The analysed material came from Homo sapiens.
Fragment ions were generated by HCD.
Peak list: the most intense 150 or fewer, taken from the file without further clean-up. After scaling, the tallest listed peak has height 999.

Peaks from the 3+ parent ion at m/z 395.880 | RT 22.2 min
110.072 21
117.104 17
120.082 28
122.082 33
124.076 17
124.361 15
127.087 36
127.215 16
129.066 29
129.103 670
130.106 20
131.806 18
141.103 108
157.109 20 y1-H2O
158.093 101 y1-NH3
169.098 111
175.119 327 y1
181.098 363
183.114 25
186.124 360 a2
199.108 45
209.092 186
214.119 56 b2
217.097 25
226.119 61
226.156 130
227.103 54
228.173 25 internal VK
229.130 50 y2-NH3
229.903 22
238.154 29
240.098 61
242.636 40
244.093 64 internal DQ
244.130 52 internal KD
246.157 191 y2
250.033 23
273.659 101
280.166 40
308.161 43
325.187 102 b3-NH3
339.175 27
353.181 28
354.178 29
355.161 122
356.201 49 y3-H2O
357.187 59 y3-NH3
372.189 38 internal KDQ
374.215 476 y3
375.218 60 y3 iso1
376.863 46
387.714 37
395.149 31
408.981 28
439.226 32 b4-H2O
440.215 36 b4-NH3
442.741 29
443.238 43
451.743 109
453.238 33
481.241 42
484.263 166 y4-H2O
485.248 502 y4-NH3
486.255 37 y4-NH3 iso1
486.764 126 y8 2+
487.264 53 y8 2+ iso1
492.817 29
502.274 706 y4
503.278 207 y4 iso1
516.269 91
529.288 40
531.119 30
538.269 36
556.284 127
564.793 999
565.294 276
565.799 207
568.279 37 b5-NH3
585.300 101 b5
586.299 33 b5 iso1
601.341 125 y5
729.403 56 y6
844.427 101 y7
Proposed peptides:
1. NVKDQVQQAR, 0.90
Mods: none | Calculated mass: 1184.6262 Da | Bond coverage: 8 of 9 | Protein: Perilipin-3 (PLIN3, O60664) | Location: 354-363 | Measured neutral mass: 1184.618 Da | Stretches of unproven order: N1-V2